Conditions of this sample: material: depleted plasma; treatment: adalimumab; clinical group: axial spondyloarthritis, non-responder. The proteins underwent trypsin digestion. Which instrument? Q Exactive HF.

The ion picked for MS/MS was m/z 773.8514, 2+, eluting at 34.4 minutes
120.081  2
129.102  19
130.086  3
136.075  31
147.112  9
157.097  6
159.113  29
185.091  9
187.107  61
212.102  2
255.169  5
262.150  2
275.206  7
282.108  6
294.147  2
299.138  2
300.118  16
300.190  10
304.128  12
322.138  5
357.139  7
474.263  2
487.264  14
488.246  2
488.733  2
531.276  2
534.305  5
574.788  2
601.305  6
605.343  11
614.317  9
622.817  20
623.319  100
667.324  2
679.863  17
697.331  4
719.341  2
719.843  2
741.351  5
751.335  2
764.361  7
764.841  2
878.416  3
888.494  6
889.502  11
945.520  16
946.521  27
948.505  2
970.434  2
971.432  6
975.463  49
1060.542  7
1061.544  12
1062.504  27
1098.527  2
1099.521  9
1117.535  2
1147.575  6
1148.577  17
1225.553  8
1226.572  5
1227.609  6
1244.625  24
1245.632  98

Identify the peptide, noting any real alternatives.
GTYYSPNYNPQSR
Estimated probability: 0.99

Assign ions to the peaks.
136.075,imm. Y
262.150,y2+
294.147,a3+
304.128,b3-H2O+
322.138,b3+
487.264,y4+
601.305,y5+
764.361,y6+
764.841,prec-H2O++
878.416,y7+
975.463,y8+
1062.504,y9+
1225.553,y10+